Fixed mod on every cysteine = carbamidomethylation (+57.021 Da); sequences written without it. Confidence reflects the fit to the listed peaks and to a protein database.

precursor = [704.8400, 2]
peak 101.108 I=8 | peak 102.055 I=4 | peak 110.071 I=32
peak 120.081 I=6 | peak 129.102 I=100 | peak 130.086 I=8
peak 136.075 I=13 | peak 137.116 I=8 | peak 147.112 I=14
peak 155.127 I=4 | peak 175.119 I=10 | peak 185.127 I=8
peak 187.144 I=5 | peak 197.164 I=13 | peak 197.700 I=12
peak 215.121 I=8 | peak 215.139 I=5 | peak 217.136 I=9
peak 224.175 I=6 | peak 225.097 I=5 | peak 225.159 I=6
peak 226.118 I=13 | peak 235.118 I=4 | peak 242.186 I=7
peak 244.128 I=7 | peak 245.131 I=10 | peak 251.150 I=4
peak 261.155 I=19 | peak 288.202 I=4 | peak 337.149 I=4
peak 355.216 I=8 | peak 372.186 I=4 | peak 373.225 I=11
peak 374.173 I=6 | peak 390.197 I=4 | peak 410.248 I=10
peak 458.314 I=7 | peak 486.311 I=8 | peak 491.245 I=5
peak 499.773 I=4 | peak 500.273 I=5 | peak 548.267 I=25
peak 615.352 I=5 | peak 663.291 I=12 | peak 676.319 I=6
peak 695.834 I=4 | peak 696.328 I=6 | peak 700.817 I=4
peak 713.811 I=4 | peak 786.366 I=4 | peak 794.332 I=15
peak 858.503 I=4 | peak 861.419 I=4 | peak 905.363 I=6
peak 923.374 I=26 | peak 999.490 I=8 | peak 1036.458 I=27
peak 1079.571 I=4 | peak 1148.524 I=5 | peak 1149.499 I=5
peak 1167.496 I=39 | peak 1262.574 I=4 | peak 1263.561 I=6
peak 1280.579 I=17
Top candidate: KLMIEMDGTENK
Posterior probability: 99%
Calculated monoisotopic mass: 1407.6738 Da; Precursor error: -5.9 ppm; Matched intensity: 67%; Source protein: Alpha-enolase (ENO1, P06733); Position in protein: 92-103; Protein's organism: Homo sapiens; Precursor neutral mass: 1407.665 Da
Identified fragments: [(101.108, "a(1)"), (102.055, "E immonium"), (129.102, "y(1)-H2O"), (130.086, "y(1)-NH3"), (147.112, "y(1)"), (217.136, "internal LM-CO"), (224.175, "b(2)-H2O"), (225.159, "b(2)-NH3"), (242.186, "b(2)"), (244.128, "y(2)-NH3"), (245.131, "internal LM"), (261.155, "y(2)"), (355.216, "b(3)-H2O"), (372.186, "y(3)-H2O"), (373.225, "b(3)"), (374.173, "internal MIE"), (390.197, "y(3)"), (458.314, "a(4)"), (486.311, "b(4)"), (491.245, "y(4)"), (548.267, "y(5)"), (615.352, "b(5)"), (663.291, "y(6)"), (695.834, "parent-H2O++"), (696.328, "parent-NH3++"), (794.332, "y(7)"), (861.419, "b(7)"), (905.363, "y(8)-H2O"), (923.374, "y(8)"), (1036.458, "y(9)"), (1148.524, "b(10)"), (1167.496, "y(10)"), (1262.574, "b(11)"), (1263.561, "y(11)-NH3"), (1280.579, "y(11)")]

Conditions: This one is from Homo sapiens. Sample conditions: strain: HEK293; material: cells; extract: total proteome; method: SILAC labelling; fraction: 01. Fragmented using HCD.